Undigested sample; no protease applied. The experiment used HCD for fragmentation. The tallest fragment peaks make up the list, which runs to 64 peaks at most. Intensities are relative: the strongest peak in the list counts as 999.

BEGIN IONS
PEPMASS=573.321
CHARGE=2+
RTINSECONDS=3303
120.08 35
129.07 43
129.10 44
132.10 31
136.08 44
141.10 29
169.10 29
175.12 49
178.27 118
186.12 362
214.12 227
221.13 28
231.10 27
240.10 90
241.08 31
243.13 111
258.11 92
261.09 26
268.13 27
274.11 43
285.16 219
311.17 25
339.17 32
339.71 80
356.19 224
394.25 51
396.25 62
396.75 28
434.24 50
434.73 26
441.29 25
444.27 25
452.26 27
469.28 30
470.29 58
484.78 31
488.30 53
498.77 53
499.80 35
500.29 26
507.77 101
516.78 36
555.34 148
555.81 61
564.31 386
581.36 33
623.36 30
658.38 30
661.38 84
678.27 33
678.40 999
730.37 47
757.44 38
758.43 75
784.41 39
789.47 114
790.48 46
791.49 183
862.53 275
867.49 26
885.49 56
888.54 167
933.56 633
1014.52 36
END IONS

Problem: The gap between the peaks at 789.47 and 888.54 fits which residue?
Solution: The step is 99.07; valine (V) has residue mass 99.07 and matches it.

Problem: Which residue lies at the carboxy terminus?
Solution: L/I, leucine or isoleucine.

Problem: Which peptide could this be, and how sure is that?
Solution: EQVKRIMEL
Confidence: near certain

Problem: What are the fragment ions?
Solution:
132.10,y1
240.10,b2-H2O
241.08,b2-NH3
243.13,y2-H2O
258.11,b2
339.17,b3-H2O
434.24,b7-H2O++
498.77,b8-H2O++
499.80,y8-H2O++
500.29,y8-NH3++
507.77,b8++
564.31,precursor-H2O++
623.36,b5-H2O
789.47,y6
867.49,b7-H2O
885.49,b7
888.54,y7

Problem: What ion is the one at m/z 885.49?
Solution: m/z 885.49 is labelled b7, which refers to the first 7 residues (EQVKRIM), charge 1+.